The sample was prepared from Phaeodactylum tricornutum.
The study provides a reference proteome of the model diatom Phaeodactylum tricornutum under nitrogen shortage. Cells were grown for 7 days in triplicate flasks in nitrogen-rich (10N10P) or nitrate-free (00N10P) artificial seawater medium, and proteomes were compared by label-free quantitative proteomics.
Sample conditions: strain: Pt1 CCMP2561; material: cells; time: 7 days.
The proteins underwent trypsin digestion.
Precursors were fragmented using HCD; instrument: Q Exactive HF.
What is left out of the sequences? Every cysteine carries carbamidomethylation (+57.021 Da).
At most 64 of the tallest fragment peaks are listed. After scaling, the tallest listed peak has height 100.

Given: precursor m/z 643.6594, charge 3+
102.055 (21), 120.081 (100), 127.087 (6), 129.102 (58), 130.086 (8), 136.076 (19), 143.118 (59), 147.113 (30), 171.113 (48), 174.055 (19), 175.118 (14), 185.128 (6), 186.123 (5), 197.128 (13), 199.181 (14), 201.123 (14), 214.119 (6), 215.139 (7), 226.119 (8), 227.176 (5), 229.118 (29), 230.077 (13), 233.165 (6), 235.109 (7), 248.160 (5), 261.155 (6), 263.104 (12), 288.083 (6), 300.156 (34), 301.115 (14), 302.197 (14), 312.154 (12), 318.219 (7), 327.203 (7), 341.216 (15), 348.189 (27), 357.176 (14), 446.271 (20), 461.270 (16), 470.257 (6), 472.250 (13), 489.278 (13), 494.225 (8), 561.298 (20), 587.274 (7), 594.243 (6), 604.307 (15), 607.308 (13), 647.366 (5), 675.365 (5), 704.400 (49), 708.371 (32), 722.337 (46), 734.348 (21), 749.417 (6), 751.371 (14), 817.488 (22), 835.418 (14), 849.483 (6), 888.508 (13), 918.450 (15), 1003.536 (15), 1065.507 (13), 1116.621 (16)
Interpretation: KSYDLDITEIFDGNK(carb)K (strong, 90%)
Mods: carbamylation on K15; Elemental formula: C85H133N21O30; Theoretical neutral mass: 1927.9527 Da; Matched intensity: 39%; Cleavages seen: 10 of 15; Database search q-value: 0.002; Measured neutral mass: 1927.956 Da
Peak labels: 102.055 Imm-E | 120.081 Imm-F | 129.102 y1-H2O | 130.086 y1-NH3 | 136.076 Imm-Y | 147.113 y1 | 318.219 y2 | 472.250 y4-NH3 | 489.278 y4 | 494.225 b4 | 587.274 y5-NH3 | 604.307 y5 | 607.308 b5 | 722.337 b6 | 734.348 y6-NH3 | 751.371 y6 | 835.418 b7 | 918.450 b8-H2O | 1065.507 b9